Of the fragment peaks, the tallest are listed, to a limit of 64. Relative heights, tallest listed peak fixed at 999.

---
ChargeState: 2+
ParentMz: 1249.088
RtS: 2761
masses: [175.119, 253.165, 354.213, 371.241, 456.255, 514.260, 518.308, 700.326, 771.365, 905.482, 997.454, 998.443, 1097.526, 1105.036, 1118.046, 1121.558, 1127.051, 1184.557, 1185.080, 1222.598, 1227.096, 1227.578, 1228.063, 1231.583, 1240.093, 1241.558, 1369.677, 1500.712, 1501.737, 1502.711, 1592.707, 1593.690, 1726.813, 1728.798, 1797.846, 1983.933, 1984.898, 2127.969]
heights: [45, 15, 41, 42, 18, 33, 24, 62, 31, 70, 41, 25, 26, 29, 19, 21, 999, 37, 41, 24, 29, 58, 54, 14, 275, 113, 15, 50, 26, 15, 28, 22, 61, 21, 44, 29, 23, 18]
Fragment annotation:
175.12 → y1
354.21 → y3-NH3
371.24 → y3
456.26 → LRGE internal
514.26 → b4
518.31 → y4
700.33 → b6
771.37 → b7
905.48 → y8
997.45 → b9
1118.05 → y20-H2O^2+
1121.56 → y10
1127.05 → y20^2+
1184.56 → y21^2+
1222.60 → y11
1240.09 → parent-H2O^2+
1369.68 → y12
1500.71 → y13
1592.71 → b14
1726.81 → y15
1797.85 → y16
1983.93 → y18
Assignment: EDLRGEAPEMFTSESAQTFPVR
Confidence: confident, 99%
Explained intensity: 79% | Backbone bonds with an ion: 13 of 21 | Protein match: Thrombospondin type-1 domain-containing protein 4 (THSD4, Q6ZMP0) | Location: 571-592 | Measured neutral mass: 2496.161 Da

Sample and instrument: Sample species: Homo sapiens. The peptides result from digestion with trypsin. Spectra were acquired by HCD fragmentation.